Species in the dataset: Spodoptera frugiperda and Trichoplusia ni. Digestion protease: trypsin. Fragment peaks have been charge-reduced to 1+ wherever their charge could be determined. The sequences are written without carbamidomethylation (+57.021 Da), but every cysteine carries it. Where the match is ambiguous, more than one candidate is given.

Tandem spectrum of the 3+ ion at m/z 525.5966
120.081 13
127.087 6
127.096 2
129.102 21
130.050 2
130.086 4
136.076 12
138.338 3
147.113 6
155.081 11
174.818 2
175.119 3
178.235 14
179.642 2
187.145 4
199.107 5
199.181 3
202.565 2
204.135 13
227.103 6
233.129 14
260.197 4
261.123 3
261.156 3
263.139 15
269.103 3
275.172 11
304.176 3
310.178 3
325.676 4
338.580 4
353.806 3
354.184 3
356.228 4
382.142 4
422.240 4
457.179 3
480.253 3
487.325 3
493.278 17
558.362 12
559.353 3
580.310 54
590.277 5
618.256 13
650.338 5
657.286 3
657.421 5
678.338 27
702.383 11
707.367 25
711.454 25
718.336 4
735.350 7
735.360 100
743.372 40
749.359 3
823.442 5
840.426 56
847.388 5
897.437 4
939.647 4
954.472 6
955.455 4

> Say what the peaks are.
* 147.113 = y1 +K
* 204.135 = y2 +G
* 275.172 = y3 +A
* 422.240 = y4 +F
* 493.278 = y5 +A
* 580.310 = y6 +S
* 743.372 = y7 +Y
* 840.426 = y8 +P
* 954.472 = y10 +GG
* 304.176 = b2 +RF
* 678.338 = b6
* 735.360 = b7 +G
* 129.102 = y1-H2O
* 130.086 = y1-NH3
* 718.336 = b7-NH3
* 650.338 = a6
* 707.367 = a7
* 127.087 = int GP-CO
* 155.081 = int GP
* 233.129 = int PY-CO
* 261.123 = int PY
* 120.081 = immonium F
* 136.076 = immonium Y

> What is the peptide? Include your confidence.
1) RFYGPGGPYSAFAGK (confidence 0.99)

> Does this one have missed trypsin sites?
1, on the C-terminal side of R1.